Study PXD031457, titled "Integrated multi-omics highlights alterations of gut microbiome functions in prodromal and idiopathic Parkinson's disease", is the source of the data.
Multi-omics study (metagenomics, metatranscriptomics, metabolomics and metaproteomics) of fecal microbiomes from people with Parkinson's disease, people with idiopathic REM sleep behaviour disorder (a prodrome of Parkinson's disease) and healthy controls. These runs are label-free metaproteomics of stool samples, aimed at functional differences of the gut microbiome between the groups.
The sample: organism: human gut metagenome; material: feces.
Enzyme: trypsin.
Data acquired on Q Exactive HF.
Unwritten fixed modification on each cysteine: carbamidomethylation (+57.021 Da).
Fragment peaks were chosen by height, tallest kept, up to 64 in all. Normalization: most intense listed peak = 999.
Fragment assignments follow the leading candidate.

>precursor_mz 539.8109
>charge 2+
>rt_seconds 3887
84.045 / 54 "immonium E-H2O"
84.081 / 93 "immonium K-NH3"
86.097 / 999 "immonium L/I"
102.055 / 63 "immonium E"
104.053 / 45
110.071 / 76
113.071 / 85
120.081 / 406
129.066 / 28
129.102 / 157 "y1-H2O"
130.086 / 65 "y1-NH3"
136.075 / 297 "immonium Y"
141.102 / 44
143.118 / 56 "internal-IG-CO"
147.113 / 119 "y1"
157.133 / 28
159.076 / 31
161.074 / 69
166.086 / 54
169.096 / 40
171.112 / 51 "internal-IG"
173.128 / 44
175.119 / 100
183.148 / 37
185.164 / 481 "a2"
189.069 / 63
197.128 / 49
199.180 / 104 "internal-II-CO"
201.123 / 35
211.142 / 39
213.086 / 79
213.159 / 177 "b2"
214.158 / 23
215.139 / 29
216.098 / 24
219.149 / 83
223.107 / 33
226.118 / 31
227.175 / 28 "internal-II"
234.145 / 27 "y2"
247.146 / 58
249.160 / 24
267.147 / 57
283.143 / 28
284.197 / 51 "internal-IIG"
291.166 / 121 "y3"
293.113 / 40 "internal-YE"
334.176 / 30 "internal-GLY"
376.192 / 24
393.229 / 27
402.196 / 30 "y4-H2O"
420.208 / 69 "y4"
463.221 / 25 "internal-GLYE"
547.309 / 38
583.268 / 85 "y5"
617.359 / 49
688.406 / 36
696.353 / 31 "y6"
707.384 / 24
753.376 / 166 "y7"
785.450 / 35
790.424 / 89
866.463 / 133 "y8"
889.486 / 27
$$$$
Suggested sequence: VIIGLYEGSK, 99%
Monoisotopic mass: 1077.6070 Da
Precursor error: +0.2 ppm
Bonds covered: 8 of 9
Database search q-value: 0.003
Order taken from the database: V1-I2